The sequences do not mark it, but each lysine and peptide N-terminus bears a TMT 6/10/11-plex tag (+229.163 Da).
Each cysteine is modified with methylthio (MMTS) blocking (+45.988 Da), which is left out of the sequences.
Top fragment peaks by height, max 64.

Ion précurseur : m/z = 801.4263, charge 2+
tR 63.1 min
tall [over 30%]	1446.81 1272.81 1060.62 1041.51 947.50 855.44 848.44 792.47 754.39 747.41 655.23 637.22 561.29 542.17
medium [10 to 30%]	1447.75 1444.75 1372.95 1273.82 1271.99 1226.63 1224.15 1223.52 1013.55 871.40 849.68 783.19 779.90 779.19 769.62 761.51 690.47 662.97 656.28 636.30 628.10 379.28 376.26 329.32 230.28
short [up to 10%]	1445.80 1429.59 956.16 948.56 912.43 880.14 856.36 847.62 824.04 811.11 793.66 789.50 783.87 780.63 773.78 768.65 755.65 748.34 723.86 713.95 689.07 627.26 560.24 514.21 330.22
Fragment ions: b3-H2O at 637.22; y6 at 848.44; b3 at 655.23; b4 at 754.39; y5 at 747.41; y7 at 947.50; y3 at 561.29; parent-H2O^2+ at 792.47; b7 at 1041.51; b5 at 855.44; b2 at 542.17; y8 at 1060.62; b1 at 379.28; y1 at 376.26; b3 isotope at 656.28; y4 at 690.47; b9 at 1226.63; b6 at 912.43; a2 at 514.21; a3 at 627.26; y5 isotope at 748.34; b5 isotope at 856.36; y7 isotope at 948.56
Candidate sequences:
#1 CYLVTGEGQK (firm, 99%)
Modifications: only the fixed ones; Elemental formula: C64[13C]8H118N14[15N]2O20S2; Monoisotopic mass: 1600.8359 Da; Explained intensity: 61%; Bond coverage: 8 of 9; Source protein: Nuclear pore complex protein Nup160 (NUP160, Q12769); Organism: Homo sapiens; Observed mass: 1600.838 Da

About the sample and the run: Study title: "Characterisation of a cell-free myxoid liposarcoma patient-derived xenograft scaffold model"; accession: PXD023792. Sample: Homo sapiens. Conditions of this sample: material: decellularised tumour scaffold; clinical group: myxoid liposarcoma. The proteins were cleaved with trypsin. The measurements used Orbitrap Fusion as the mass spectrometer and CID for fragmentation. MS2 resolution: low (0.5 m/z tolerance).